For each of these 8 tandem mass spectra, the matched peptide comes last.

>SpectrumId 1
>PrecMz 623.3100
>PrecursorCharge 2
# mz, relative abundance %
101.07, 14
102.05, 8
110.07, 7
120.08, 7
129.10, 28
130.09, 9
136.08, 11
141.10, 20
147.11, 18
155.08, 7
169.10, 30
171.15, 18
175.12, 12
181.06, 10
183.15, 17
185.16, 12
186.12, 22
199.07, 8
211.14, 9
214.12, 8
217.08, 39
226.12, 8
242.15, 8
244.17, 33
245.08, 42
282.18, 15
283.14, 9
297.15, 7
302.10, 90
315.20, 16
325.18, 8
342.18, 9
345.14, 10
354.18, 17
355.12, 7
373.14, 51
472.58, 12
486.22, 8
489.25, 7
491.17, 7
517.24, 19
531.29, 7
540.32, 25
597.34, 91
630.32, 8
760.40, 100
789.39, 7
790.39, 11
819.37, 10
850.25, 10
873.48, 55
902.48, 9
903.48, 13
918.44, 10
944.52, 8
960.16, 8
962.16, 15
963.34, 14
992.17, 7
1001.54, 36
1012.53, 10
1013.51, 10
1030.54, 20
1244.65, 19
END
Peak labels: 101.07 imm Q; 102.05 imm E; 129.10 y1-H2O; 130.09 y1-NH3; 136.08 imm Y; 141.10 int AP-CO; 147.11 y1; 155.08 int GP; 169.10 int AP; 217.08 a2; 226.12 int PQ; 242.15 int GAL; 244.17 y2; 245.08 b2; 283.14 int GPQ; 297.15 int PQA; 302.10 b3; 315.20 y3; 345.14 a4; 354.18 int GPQA; 355.12 b4-H2O; 373.14 b4; 486.22 b5; 540.32 y5; 597.34 y6; 760.40 y7; 873.48 y8; 944.52 y9; 1001.54 y10
Ranking: {"DEGALYGPQAPK": "99%"}
Mods: none
Calculated mass: 1244.6037 Da
Precursor mass error: +1.4 ppm
Backbone bonds with an ion: 9 of 11
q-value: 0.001

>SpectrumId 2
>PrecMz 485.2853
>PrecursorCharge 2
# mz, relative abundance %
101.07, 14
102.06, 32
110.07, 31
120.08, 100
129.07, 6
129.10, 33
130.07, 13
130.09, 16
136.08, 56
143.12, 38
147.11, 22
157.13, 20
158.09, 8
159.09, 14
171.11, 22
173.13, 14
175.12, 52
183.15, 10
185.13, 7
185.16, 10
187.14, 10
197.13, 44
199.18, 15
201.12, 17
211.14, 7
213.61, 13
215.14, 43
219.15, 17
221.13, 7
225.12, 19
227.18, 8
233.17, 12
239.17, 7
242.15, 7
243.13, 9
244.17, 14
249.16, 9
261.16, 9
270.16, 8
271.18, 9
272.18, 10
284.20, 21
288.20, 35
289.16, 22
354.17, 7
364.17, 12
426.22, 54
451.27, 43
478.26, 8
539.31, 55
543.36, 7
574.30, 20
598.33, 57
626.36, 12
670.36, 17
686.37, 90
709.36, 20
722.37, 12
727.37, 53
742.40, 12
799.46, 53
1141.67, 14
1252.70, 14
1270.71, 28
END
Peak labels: 110.07 imm H; 120.08 imm F; 143.12 a2; 158.09 y1-NH3; 171.11 b2; 175.12 y1; 213.61 y4^2+; 270.16 y5^2+; 284.20 b3; 289.16 y3; 426.22 y4; 539.31 y5; 686.37 y6; 799.46 y7
Ranking: {"GLLFLHGGR": "99%"}
Mods: none
Calculated mass: 968.5556 Da
Precursor mass error: +0.5 ppm
Backbone bonds with an ion: 6 of 8
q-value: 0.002

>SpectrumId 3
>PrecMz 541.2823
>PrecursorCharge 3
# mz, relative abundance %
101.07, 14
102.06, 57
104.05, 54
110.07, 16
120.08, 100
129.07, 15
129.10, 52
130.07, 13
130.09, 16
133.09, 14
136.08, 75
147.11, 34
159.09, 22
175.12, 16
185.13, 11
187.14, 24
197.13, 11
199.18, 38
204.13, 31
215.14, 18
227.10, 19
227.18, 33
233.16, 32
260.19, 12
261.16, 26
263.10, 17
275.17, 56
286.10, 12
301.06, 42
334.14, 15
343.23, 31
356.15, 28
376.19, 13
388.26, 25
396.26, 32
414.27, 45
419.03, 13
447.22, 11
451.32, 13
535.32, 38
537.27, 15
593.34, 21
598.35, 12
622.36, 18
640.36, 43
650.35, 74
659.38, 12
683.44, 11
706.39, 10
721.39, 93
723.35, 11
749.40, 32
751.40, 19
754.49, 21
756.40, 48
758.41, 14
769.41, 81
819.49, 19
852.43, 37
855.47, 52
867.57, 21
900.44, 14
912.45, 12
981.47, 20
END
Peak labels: 101.07 int AG-CO; 102.06 imm E; 104.05 imm M; 120.08 imm F; 129.07 int AG; 129.10 y1-H2O; 130.09 y1-NH3; 147.11 y1; 185.13 int LA; 204.13 y2; 227.10 int PE; 233.16 int FL-CO; 261.16 int FL; 263.10 int DF; 275.17 y3; 334.14 int ADF; 356.15 int PEE; 376.19 int DFL; 388.26 y4; 396.26 b4-H2O; 414.27 b4; 447.22 int ADFL; 535.32 y5; 622.36 b6-H2O; 640.36 b6; 650.35 y6; 721.39 y7; 751.40 b7-H2O; 769.41 b7; 852.43 y8; 900.44 b8; 981.47 y9
Ranking: {"KLATPEEMADFLAGK via the M+1 peak": "99%"}
Mods: none
Calculated mass: 1619.8229 Da
Backbone bonds with an ion: 10 of 14
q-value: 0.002

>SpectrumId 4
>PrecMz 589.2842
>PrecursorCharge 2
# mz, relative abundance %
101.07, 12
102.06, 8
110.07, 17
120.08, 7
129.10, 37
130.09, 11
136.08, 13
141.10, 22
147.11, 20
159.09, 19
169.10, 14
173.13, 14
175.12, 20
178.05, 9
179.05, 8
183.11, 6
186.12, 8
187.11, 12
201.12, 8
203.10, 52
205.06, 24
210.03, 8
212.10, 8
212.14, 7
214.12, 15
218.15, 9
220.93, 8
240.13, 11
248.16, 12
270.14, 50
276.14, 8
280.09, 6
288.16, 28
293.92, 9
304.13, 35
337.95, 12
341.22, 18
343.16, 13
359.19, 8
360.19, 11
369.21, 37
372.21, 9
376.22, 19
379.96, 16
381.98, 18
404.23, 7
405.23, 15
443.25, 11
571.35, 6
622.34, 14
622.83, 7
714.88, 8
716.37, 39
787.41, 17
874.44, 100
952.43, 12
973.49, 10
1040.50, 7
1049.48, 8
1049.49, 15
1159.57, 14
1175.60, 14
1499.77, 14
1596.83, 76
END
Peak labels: 102.06 imm E; 175.12 y1; 205.06 b2; 240.13 b3-CH4SO; 276.14 a3; 304.13 b3; 716.37 y7; 787.41 y8; 874.44 y9
Ranking: {"M[+15.9949]GVSAGANIGER": "85%"}
Mods: oxidation on M1
Calculated mass: 1176.5557 Da
Precursor mass error: -1.6 ppm
Backbone bonds with an ion: 5 of 11
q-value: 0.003

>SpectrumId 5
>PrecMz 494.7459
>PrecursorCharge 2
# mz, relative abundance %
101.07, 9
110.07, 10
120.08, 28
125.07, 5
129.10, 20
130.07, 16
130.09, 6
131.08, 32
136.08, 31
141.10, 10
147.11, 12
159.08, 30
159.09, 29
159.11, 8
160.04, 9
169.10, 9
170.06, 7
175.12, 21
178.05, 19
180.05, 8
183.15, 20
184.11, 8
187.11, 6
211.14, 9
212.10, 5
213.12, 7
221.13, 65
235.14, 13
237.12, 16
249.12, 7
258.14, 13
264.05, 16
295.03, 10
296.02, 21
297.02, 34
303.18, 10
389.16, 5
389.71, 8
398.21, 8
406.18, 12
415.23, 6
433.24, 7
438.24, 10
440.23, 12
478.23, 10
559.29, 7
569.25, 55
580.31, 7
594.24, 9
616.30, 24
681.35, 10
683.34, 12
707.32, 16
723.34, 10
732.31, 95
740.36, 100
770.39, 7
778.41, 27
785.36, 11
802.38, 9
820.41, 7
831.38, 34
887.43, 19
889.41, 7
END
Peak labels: 101.07 imm Q; 110.07 imm H; 120.08 imm F; 159.09 imm W; 175.12 y1; 221.13 a2; 249.12 b2; 303.18 y2; 440.23 y3; 683.34 y5; 740.36 y6; 887.43 y7
Ranking: {"TFGGWHQR": "90%"}
Mods: none
Calculated mass: 987.4675 Da
Precursor mass error: +9.9 ppm
Backbone bonds with an ion: 6 of 7
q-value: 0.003

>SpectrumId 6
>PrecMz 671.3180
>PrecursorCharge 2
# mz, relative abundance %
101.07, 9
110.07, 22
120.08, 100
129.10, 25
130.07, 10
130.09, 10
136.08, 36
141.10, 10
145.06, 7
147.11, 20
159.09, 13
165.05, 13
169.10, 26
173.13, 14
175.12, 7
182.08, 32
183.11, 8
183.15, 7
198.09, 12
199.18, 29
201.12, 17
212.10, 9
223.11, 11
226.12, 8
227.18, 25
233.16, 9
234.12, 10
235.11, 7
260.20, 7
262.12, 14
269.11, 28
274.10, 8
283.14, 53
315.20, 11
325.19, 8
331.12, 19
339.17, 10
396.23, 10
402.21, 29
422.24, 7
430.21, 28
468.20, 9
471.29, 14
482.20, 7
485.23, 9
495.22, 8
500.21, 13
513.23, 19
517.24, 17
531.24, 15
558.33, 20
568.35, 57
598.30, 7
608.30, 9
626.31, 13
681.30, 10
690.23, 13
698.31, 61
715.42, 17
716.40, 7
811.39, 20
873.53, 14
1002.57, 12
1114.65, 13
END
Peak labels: 120.08 imm F; 136.08 imm Y; 145.06 b2; 182.08 y1; 198.09 b3-H2O; 269.11 y2; 274.10 int SAD; 283.14 int PAN; 331.12 b4; 430.21 int PANF; 513.23 b6-H2O; 517.24 int PANFS; 531.24 b6; 626.31 b7-H2O; 698.31 y6; 811.39 y7
Ranking: {"GSADSILPANFSY": "99%"}
Mods: none
Calculated mass: 1340.6248 Da
Precursor mass error: -2.5 ppm
Backbone bonds with an ion: 6 of 12
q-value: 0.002

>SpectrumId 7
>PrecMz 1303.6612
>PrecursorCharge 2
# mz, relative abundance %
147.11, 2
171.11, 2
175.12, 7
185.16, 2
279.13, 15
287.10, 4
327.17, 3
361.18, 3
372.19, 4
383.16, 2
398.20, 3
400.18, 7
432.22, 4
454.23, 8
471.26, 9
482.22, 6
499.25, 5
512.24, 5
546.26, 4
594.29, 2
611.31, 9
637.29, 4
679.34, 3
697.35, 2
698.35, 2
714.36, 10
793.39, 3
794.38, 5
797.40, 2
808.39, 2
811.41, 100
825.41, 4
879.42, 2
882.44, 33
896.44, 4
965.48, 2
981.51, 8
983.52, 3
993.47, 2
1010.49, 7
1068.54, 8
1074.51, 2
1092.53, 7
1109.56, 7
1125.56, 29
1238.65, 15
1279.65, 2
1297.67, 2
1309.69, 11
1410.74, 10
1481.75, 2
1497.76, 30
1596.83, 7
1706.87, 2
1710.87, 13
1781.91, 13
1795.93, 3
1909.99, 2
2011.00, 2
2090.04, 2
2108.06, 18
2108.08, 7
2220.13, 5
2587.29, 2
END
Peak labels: 171.11 int LG; 175.12 y1; 287.10 int N[+0.9840]GN; 327.17 int PTQ; 361.18 y3; 372.19 int ANVS; 398.20 int PTQA; 400.18 int N[+0.9840]GNL; 432.22 y4; 471.26 a5; 482.22 b5-NH3; 499.25 b5; 512.24 int PTQAN; 546.26 y5; 611.31 y13-NH3^2+; 679.34 b7-H2O; 697.35 b7; 714.36 y7; 793.39 y8-H2O; 794.38 y8-NH3; 808.39 b8-NH3; 811.41 y8; 825.41 b8; 879.42 b9-NH3; 882.44 y9; 896.44 b9; 981.51 y10; 993.47 b10-NH3; 1010.49 b10; 1068.54 y11; 1092.53 b11-NH3; 1109.56 b11; 1125.56 y12; 1238.65 y13; 1309.69 y14; 1410.74 y15; 1481.75 b15; 1497.76 y16; 1596.83 y17; 1706.87 b18-H2O; 1710.87 y18; 1781.91 y19; 1795.93 b19; 2011.00 y21; 2090.04 y22-H2O; 2108.08 y22
Ranking: {"VN[+0.9840]GNLPTQANVSTALGSVAPPANAADR": "85%", "VNGN[+0.9840]LPTQANVSTALGSVAPPANAADR": "10%"}
Mods: deamidation on N2
Calculated mass: 2605.3096 Da
Precursor mass error: -0.7 ppm
Backbone bonds with an ion: 20 of 26
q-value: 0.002

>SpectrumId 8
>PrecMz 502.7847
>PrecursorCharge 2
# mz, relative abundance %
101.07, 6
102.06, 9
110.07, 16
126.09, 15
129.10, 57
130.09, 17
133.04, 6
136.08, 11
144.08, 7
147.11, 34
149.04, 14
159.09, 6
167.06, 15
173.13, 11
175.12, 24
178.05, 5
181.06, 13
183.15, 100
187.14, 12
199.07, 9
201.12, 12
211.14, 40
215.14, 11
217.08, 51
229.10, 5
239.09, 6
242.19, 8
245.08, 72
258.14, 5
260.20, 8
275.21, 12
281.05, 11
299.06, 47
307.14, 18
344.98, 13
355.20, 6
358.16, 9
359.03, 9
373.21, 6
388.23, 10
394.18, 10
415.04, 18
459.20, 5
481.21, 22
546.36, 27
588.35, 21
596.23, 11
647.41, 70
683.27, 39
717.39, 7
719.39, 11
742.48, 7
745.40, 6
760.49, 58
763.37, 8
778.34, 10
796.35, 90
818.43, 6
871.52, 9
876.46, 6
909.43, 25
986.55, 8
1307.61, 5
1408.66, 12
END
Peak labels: 102.06 imm E; 129.10 y1-H2O; 130.09 y1-NH3; 147.11 y1; 217.08 a2; 245.08 b2; 275.21 y2; 358.16 b3; 373.21 int LTGT; 459.20 b4; 546.36 y5; 647.41 y6; 742.48 y7-H2O; 760.49 y7; 871.52 y8-H2O
Ranking: {"DELTGTLKK": "99%"}
Mods: none
Calculated mass: 1003.5550 Da
Precursor mass error: -0.1 ppm
Backbone bonds with an ion: 5 of 8
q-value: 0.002

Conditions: Protease: trypsin. Fragment m/z values are singly charged equivalents where a charge could be assigned, and as recorded otherwise.